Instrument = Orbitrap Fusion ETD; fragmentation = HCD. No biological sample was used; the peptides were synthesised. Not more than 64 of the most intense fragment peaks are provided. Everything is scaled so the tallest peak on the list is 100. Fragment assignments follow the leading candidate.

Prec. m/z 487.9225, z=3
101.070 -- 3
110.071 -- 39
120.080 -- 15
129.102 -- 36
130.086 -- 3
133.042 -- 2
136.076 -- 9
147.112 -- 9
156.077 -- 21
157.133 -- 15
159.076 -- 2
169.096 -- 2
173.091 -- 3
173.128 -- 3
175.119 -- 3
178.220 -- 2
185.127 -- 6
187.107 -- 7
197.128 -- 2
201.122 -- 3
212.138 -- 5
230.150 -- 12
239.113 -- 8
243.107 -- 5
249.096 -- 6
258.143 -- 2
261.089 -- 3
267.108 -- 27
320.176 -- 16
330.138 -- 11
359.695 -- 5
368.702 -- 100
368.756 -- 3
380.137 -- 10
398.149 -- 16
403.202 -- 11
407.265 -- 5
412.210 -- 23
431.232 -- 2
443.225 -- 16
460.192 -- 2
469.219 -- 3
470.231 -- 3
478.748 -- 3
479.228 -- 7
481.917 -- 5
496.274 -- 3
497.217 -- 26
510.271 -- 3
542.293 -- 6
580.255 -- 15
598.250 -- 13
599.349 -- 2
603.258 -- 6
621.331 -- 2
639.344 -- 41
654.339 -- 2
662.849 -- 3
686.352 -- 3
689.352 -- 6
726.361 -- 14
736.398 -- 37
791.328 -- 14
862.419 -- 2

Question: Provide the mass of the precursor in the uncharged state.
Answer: 1460.746 Da = 3 × (m/z − 1.00728).

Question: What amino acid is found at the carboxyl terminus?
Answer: Histidine, written H.

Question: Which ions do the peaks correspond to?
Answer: 368.702 y7++ | 639.344 y6 | 110.071 immonium H | 736.398 y7 | 267.108 b2 | 497.217 b4 | 412.210 b7++ | 156.077 y1 | 320.176 y6++ | 398.149 b3 | 443.225 y4 | 580.255 b5-H2O | 726.361 b6 | 230.150 int(TK) | 330.138 y3 | 403.202 b7-H2O++ | 380.137 b3-H2O | 239.113 a2 | 249.096 b2-H2O | 542.293 y5 | 243.107 y2 | 359.695 y7-H2O++ | 407.265 int(PPVI) | 481.917 precursor-H2O+++ | 212.138 int(TK-H2O) | 201.122 int(VT) | 662.849 y12++ | 173.128 int(VT-CO) | 469.219 a4 | 510.271 b9++ | 261.089 int(EM) | 654.339 y12-NH3++ | 197.128 int(PV) | 621.331 y6-H2O

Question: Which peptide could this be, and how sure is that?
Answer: HEMVTKPPVISSH
ID confidence: 99%
Next best: -

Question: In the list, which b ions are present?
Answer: b2, b3, b4, b6, b7 and b9.

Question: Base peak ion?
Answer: m/z 368.702 is labelled y7++, which refers to the last 7 residues (PPVISSH), charge 2+.

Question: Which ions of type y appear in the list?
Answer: y1, y2, y3, y4, y5, y6, y7 and y12.

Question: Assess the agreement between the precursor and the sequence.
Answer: That is an error of +0.7 ppm, since the calculated m/z is 487.9221.